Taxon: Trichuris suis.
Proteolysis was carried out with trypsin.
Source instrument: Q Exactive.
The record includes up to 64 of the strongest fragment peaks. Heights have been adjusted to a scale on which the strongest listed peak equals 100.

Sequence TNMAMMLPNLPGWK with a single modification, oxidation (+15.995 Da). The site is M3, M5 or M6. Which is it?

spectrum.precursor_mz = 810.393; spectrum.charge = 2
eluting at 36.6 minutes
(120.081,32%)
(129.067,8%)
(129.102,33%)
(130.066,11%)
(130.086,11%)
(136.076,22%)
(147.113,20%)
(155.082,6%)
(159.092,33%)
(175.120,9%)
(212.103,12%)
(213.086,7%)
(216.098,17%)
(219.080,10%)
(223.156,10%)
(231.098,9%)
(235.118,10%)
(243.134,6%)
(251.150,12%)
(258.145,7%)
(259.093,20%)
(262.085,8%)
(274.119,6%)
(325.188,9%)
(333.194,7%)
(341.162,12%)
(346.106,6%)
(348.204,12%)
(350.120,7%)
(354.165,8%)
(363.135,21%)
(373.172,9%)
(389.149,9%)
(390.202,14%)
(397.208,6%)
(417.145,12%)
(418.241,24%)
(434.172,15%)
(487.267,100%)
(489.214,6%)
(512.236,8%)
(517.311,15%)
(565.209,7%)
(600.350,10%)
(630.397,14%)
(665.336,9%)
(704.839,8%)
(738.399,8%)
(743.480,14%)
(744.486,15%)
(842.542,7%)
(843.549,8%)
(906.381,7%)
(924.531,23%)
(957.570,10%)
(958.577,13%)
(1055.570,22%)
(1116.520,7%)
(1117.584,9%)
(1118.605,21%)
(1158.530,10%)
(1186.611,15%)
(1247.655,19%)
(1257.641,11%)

The modification must be on M3, not on M5, to fit b3 at 363.135, b4 at 434.172 and y10 at 1186.611. On the basis of b3 at 363.135, b4 at 434.172 and y9 at 1055.570, the site that fits is M3, not M6. The position is M3, as in TNM[Oxidation]AMMLPNLPGWK.

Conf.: confident, 99%
Annotation: 129.102: y1-H2O | 130.086: y1-NH3 | 147.113: y1 | 159.092: Imm-W | 216.098: b2 | 325.188: int. LPN | 333.194: y2 | 341.162: int. PGW | 346.106: b3-NH3 | 350.120: int. M[Oxidation]AM | 363.135: b3 | 417.145: b4-NH3 | 434.172: b4 | 487.267: y4 | 565.209: b5 | 600.350: y5 | 665.336: int. PNLPGW | 906.381: b8 | 924.531: y8 | 1055.570: y9 | 1186.611: y10 | 1257.641: y11
Apparently also in the isolation window: EELEC[Carbamidomethyl]DVLLVSVGR (2+, m/z 809.41): 175.120: y1 | 259.093: b2 | 418.241: y4 | 517.311: y5 | 630.397: y6 | 743.480: y7 | 842.542: y8 | 957.570: y9